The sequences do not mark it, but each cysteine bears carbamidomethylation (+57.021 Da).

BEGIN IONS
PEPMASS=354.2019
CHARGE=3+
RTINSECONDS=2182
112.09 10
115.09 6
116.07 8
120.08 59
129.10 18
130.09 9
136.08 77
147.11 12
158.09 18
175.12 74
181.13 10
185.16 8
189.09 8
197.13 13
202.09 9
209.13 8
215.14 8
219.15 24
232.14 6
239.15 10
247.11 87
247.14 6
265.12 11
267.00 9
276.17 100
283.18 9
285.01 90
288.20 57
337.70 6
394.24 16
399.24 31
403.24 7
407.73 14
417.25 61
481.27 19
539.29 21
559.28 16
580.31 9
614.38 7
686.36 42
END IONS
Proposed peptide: VFVRPADTR (high)
Mods: none | Calculated mass: 1059.5825 Da | Share of listed intensity explained: 34% | Bonds covered: 5 of 8 | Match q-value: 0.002 | Precursor neutral mass: 1059.584 Da | Order not shown by the fragments: V3-R4, P5-D7
Annotated peaks: 112.09 -> Imm-R-NH3 | 120.08 -> Imm-F | 158.09 -> y1-NH3 | 175.12 -> y1 | 219.15 -> a2 | 247.14 -> b2 | 276.17 -> y2 | 403.24 -> int FVR | 407.73 -> y7++ | 481.27 -> y8++ | 559.28 -> y5

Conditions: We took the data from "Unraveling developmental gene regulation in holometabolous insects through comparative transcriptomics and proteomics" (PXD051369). Sampled organism(s): Bombyx mori. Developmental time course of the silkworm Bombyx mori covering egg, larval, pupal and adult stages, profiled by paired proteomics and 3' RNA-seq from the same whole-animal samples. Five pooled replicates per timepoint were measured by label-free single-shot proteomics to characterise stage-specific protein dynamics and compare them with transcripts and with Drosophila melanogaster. The sample: material: whole animal; time: egg, freshly laid (white); stage: egg. Protease: trypsin. Measured on Orbitrap Exploris 480 (HCD).